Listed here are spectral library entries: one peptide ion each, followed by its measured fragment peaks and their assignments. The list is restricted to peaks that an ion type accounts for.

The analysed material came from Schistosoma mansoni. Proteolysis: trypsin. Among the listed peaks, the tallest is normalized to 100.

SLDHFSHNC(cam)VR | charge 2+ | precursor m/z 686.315
1) 110.071   100 "imm. H"
2) 120.081   10 "imm. F"
3) 158.091   6 "y1-NH3"
4) 173.128   19 "a2"
5) 175.119   33 "y1"
6) 201.123   9 "b2"
7) 425.212   10 "a4"
8) 453.208   8 "b4"
9) 548.256   8 "y4"
10) 772.356   24 "y6"
11) 919.421   29 "y7"
12) 1056.476   10 "y8"
How sure: 99%

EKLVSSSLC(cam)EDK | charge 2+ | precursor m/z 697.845
1) 102.055   12 "a1"
2) 129.102   100 "y1-H2O"
3) 130.086   16 "y1-NH3"
4) 147.113   26 "y1"
5) 240.134   51 "b2-H2O"
6) 258.145   7 "b2"
7) 262.141   8 "y2"
8) 290.082   3 "int(C(cam)E)"
9) 353.218   11 "b3-H2O"
10) 371.229   27 "b3"
11) 373.171   4 "y3-H2O"
12) 551.215   18 "y4"
13) 569.270   7 "y10++"
14) 751.327   7 "y6"
15) 838.364   10 "y7"
16) 925.392   92 "y8"
17) 1024.460   79 "y9"
18) 1137.545   89 "y10"
How sure: 99%

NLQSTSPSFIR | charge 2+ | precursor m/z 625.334
1) 87.054   12 "a1"
2) 101.071   49 "imm. Q"
3) 112.087   9 "imm. R-NH3"
4) 120.081   50 "imm. F"
5) 175.119   72 "y1"
6) 185.092   9 "int(SP)"
7) 198.087   9 "int(QS-H2O)"
8) 200.139   100 "a2"
9) 216.098   11 "int(QS)"
10) 228.134   24 "b2"
11) 271.175   8 "y2-NH3"
12) 288.202   23 "y2"
13) 339.166   8 "b3-NH3"
14) 356.192   13 "b3"
15) 602.331   9 "y5-NH3"
16) 619.355   66 "y5"
17) 688.374   19 "y6-H2O"
18) 706.388   34 "y6"
19) 807.433   41 "y7"
20) 876.457   9 "y8-H2O"
21) 894.465   97 "y8"
22) 1004.510   21 "y9-H2O"
23) 1005.503   21 "y9-NH3"
24) 1022.525   48 "y9"
How sure: 90%